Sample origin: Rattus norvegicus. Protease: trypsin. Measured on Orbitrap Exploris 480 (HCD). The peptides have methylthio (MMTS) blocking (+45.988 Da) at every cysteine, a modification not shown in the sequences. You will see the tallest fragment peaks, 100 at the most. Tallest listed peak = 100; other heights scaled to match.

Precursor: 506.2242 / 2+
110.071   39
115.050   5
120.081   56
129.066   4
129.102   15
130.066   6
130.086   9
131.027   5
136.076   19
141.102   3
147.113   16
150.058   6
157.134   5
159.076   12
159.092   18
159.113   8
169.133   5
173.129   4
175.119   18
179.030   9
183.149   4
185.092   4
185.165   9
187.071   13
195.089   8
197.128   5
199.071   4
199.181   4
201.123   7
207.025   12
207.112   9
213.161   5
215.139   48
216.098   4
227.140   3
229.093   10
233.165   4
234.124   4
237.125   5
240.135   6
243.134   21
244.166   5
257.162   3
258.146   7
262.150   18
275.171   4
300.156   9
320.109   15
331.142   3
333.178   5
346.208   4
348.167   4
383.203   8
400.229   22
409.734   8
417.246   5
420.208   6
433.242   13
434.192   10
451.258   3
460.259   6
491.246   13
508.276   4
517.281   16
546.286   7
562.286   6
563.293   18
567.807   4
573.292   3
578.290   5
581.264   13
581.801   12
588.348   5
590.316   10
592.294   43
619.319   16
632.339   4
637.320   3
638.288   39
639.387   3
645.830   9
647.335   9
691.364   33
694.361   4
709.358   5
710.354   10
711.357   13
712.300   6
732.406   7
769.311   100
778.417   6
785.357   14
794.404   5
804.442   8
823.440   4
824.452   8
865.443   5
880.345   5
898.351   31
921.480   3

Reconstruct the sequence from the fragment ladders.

At charge 2+, a precursor m/z of 506.2242 gives a neutral mass of 1010.434 Da.

y series | from C-terminus | start H2O + H+ (19.018):
y1 175.119: +156.101 = R
y3 400.229: +225.110 = a gap (could be P + Q, in either order)
y4 563.293: +163.064 = Y
y6 769.311: +206.018 = a gap (could be C(+45.99) + G, in either order)
y7 898.351: +129.040 = E
From the end of the y ladder to the whole peptide (MH+): 113.09 = L/I

b series (read from the N-terminus; start 1.007, a proton):
b2 243.134: +242.127 = a gap (could be E + L/I, or K + N, in either order)
b3 300.156: +57.022 = G

Between the cleavages of b 300.156 and y 563.293, by the precursor mass: 149.00 = C(+45.99)

The steps fix LEGCY(225.110 Da)R, where a mass stands for residues that they leave open. I and L are not distinguished.

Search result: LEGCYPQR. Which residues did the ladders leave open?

PQ accounts for the 225.110 gap (calc. 225.111).
Whole peptide: calculated 1010.431 Da, measured 1010.434.

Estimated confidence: 99%
Peak labels: immonium Y 136.076, y1 175.119, a2 215.139, b2 243.134, b3 300.156, y3-17 383.203, y3 400.229, y4 563.293, y6 769.311, y7-18 880.345, y7 898.351